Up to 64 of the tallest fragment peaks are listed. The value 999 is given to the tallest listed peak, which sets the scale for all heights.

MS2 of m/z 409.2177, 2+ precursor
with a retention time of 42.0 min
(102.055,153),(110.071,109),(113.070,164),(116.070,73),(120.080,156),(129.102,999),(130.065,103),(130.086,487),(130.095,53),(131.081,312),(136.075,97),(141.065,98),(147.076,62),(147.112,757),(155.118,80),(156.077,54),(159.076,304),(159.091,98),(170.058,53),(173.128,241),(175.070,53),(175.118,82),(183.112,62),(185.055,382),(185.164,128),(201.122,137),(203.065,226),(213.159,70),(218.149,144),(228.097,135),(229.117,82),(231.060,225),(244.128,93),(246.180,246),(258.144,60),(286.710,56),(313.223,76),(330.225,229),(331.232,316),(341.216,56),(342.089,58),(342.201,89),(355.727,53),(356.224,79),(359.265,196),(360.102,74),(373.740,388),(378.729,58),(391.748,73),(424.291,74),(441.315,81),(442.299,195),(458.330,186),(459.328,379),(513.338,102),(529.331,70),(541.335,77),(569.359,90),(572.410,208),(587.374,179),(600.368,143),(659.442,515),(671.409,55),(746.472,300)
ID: DDEVLVK
Reliability: 99%
Chemical formula: C35H60N8O14
Theoretical neutral mass: 816.4229 Da
Source protein: NAD(P)-dependent alcohol dehydrogenase (GXM18_22860, A0ABX6JD45)
Residues: 28-34
Neutral mass: 816.421 Da
Order taken from the database: none
Interpreted peaks: 129.102 (y1-H2O) | 147.112 (y1) | 130.086 (y1-NH3) | 246.180 (y2) | 203.065 (a2) | 231.060 (b2) | 359.265 (y3) | 458.330 (y4) | 587.374 (y5) | 102.055 (E immonium) | 569.359 (y5-H2O) | 342.201 (internal EVL) | 360.102 (b3) | 342.089 (b3-H2O)

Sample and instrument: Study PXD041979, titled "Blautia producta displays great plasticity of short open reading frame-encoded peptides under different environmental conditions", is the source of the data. The sample was sourced from Blautia producta ATCC 27340 = DSM 2950. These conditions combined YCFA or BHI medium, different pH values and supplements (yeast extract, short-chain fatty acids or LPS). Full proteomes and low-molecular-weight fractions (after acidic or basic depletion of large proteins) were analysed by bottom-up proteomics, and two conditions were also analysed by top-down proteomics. Experimental condition: strain: DSM 2950; genome: CP039126; material: cells; time: exponential phase; medium: YCFA; extract: low-molecular-weight fraction, basic depletion (ACN/TEAB). Digestion of the proteins employed trypsin. The spectra were recorded with HCD fragmentation.